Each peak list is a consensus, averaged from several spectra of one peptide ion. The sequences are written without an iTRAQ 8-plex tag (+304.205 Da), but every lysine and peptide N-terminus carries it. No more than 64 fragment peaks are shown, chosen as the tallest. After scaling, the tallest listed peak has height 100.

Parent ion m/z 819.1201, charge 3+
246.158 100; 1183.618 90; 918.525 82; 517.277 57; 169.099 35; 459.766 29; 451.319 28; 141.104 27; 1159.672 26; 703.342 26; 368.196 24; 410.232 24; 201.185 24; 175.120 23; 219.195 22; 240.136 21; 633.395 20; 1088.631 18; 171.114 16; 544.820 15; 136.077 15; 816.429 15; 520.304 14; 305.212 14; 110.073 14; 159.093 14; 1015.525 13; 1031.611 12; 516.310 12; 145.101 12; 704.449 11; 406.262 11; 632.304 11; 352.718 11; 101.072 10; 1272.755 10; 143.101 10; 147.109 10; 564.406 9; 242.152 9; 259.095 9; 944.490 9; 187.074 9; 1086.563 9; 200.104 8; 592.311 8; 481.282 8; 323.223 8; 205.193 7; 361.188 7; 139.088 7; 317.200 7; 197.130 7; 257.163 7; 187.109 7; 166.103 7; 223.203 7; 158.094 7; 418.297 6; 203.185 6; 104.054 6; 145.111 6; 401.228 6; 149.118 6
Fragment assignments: [(175.120, "y(1)"), (246.158, "y(2)"), (361.188, "y(3)"), (517.277, "y(5)"), (632.304, "y(6)"), (703.342, "y(7)"), (816.429, "y(8)"), (944.490, "y(9)"), (1015.525, "y(10)"), (1086.563, "y(11)"), (1183.618, "y(12)"), (592.311, "y(12)^2+"), (406.262, "b(1)"), (520.304, "b(3)"), (633.395, "b(4)"), (918.525, "b(7)"), (1031.611, "b(8)"), (1088.631, "b(9)"), (1159.672, "b(10)"), (1272.755, "b(11)"), (158.094, "y(1)-NH3"), (141.104, "internal-PA-CO"), (169.099, "internal-PA"), (171.114, "internal-GL"), (187.074, "internal-AD"), (200.104, "internal-AQ"), (240.136, "internal-PAA"), (242.152, "internal-QI"), (368.196, "internal-PAAQ"), (481.282, "internal-PAAQI"), (101.072, "Q immonium"), (305.212, "cleaved tag")]
ID: TGGLADVIGALPAAQIADGVDAR
Chance of being right: 99%
Formula: C99[13C]7H179N30[15N]O35
Monoisotopic mass: 2454.3385 Da
Backbone bonds with an ion: 18 of 22
Source protein: Glycogen synthase (glgA, P0A6U8)
Location: 16-38
Residues the ladder does not order: A5-V7, G19-V20

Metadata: In terms of species, the sample is from Escherichia coli. Fragmentation by HCD.